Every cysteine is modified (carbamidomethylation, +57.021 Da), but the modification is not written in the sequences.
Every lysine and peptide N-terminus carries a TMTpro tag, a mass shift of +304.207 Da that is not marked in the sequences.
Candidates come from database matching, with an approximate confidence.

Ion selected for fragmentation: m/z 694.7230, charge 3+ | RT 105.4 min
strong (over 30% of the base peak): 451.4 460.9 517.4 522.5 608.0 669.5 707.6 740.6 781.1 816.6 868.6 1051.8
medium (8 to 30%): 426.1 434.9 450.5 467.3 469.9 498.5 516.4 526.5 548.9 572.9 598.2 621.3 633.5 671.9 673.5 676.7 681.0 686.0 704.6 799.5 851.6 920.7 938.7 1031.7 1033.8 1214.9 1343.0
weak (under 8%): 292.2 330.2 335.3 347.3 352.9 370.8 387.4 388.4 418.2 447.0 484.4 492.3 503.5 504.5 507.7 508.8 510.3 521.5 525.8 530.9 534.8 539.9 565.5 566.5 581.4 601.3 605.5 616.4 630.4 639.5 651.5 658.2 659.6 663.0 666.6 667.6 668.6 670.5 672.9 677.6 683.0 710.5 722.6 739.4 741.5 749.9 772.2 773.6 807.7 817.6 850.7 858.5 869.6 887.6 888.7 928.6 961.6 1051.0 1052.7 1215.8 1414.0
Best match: SAGLAFSLYQAM(+15.99)AK, probability 0.99
Modifications: oxidation on M12 | Calculated mass: 2081.1476 Da | Backbone bonds with an ion: 10 of 13 | Protein's organism: Homo sapiens | Measured neutral mass: 2081.147 Da | Order not shown by the fragments: S1-L4
Labelled peaks: 451.4 is y1 | 522.5 is y2 | 669.5 is y3 | 740.6 is y4 | 370.8 is y4^2 | 868.6 is y5 | 434.9 is y5^2 | 1031.7 is y6 | 516.4 is y6^2 | 572.9 is y7^2 | 633.5 is b4 | 704.6 is b5 | 851.6 is b6 | 938.7 is b7 | 469.9 is b7^2 | 1051.8 is b8 | 526.5 is b8^2 | 1214.9 is b9 | 608.0 is b9^2 | 1343.0 is b10 | 671.9 is b10^2 | 1414.0 is b11 | 707.6 is b11^2 | 781.1 is b12^2 | 816.6 is b13^2 | 504.5 is y2-18 | 651.5 is y3-18 | 722.6 is y4-18 | 850.7 is y5-18 | 681.0 is y9-18^2 | 920.7 is b7-18 | 460.9 is b7-18^2 | 1033.8 is b8-18 | 517.4 is b8-18^2 | 670.5 is y3+i | 741.5 is y4+i | 869.6 is y5+i | 1052.7 is b8+i | 1215.8 is b9+i

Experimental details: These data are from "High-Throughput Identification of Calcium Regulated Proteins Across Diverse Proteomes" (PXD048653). Species sampled: Homo sapiens. Sample conditions: strain: HEK293T; material: cell lysate, soluble fraction after heating; treatment: thermal gradient 42-62 °C (PISA). Digestion of the proteins employed trypsin. Spectra were acquired by CID fragmentation; the instrument was Orbitrap Eclipse. Fragment m/z values are accurate only to about 0.5.